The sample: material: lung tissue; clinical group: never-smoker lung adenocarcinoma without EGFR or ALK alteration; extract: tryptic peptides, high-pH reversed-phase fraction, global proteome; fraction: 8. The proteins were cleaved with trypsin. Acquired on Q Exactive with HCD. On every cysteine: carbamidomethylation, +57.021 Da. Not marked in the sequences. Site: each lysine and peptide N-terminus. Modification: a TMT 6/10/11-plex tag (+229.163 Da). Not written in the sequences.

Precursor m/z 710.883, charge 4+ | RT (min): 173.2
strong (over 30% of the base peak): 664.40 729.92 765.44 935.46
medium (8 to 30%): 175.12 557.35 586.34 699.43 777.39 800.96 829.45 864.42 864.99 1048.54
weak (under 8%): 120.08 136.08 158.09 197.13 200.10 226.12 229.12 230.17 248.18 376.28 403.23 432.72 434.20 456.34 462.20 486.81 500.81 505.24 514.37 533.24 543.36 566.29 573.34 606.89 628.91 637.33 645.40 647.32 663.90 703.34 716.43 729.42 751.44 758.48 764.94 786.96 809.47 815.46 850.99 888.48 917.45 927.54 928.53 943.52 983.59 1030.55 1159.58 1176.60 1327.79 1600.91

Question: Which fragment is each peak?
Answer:
664.40: b9 2+
765.44: b11 2+
729.92: b10 2+
935.46: y9-CH4SO
864.42: y8-CH4SO
800.96: b12 2+
1048.54: y10-CH4SO
175.12: y1
864.99: b13 2+
777.39: y7-CH4SO
557.35: b7 2+
230.17: cleaved tag
606.89: b8 2+
500.81: b6 2+
637.33: y5
1327.79: b9
758.48: b4-NH3
403.23: y3
647.32: y12-H2O 2+
200.10: internal AQ
226.12: internal PQ
566.29: y4
1600.91: b12
1176.60: y11-CH4SO
158.09: y1-NH3
229.12: internal VE
136.08: Imm-Y
645.40: b3-NH3
983.59: b6-NH3

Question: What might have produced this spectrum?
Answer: YLRLPQLVDMAAQIASGM[Oxidation]AYVER [0.99]
Likely co-fragmented peptide: AVEGLLDATSGADADLLLR, 3+, precursor 710.39. Ions: y4 514.37, b4 586.34, b5 699.43, y7 815.46, b7 927.54, y9 943.52, y10 1030.55